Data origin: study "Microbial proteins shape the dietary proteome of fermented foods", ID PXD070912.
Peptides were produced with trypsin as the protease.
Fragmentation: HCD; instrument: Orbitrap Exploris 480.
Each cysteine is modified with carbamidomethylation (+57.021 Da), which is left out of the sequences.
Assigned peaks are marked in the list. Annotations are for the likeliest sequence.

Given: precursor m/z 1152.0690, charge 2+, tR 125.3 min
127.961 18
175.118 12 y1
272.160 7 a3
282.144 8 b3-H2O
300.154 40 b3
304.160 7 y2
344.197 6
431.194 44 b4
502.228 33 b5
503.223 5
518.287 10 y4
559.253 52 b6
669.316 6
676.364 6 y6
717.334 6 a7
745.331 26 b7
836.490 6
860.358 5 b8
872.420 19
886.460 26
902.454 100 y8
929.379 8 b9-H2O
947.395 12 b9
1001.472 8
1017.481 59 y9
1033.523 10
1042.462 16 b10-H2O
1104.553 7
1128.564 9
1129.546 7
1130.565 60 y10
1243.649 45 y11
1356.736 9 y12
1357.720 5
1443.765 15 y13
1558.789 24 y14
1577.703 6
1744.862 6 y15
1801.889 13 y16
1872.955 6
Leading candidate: [Acetyl]-GSLMAGWDSLILDPESATIER [very high, 99%]
Molecular formula: C100H159N25O35S; Intensity explained: 81%; Neutral mass: 2302.123 Da